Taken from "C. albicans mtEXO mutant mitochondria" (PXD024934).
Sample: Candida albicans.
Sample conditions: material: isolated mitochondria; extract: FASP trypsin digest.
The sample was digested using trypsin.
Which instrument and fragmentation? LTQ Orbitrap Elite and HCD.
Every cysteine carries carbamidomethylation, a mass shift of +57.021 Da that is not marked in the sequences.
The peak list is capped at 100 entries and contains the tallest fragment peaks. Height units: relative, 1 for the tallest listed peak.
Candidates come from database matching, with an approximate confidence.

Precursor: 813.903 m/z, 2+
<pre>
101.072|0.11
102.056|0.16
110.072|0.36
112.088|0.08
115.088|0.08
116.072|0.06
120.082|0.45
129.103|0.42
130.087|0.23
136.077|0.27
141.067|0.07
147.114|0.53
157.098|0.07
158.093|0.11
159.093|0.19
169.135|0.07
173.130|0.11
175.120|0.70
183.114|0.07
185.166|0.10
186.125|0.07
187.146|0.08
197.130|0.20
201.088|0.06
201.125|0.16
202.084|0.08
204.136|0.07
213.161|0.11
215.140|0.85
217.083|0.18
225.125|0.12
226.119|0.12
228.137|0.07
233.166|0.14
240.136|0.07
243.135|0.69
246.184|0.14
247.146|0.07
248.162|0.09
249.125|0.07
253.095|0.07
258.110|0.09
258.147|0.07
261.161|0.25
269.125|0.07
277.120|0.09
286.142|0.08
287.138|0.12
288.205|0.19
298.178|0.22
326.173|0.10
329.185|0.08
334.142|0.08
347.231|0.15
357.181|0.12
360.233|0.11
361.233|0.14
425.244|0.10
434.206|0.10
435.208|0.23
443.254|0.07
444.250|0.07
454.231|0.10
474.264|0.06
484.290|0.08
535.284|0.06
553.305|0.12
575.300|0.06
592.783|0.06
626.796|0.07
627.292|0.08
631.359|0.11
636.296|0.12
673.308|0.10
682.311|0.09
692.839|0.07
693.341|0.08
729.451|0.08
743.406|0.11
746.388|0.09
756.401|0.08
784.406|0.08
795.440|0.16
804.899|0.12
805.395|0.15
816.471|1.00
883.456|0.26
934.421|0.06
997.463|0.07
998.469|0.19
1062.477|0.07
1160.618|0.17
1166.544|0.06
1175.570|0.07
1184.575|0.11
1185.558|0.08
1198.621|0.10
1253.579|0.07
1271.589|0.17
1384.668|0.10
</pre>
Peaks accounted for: 147.114 [y1 +K], 246.184 [y2 +V], 347.231 [y3 +T], 484.290 [y4 +H], 631.359 [y5 +F], 746.388 [y6 +D], 883.456 [y7 +H], 998.469 [y8 +D], 592.783 [y9 2+ +W], 1271.589 [y10 +S], 636.296 [y10 2+], 1384.668 [y11 +L], 692.839 [y11 2+], 243.135 [b2 +EL], 443.254 [b4 +LS], 129.103 [y1-H2O], 130.087 [y1-NH3], 1166.544 [y9-H2O], 1253.579 [y10-H2O], 627.292 [y10-H2O 2+], 225.125 [b2-H2O], 425.244 [b4-H2O], 682.311 [b11-H2O 2+], 102.056 [a1], 215.140 [a2], 804.899 [parent-H2O 2+], 805.395 [parent-NH3 2+], 110.072 [imm. H], 120.082 [imm. F], 159.093 [imm. W], 693.341 [y11 2+ 13C]
Possible sequences:
- ELLSWDHDFHTVK - secure
Chemical formula: C75H107N19O22 | Calculated monoisotopic mass: 1625.7838 Da | Share of listed intensity explained: 42% | Bond coverage: 11 of 12 | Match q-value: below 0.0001 | Neutral mass: 1625.791 Da | Order taken from the database: E1-L2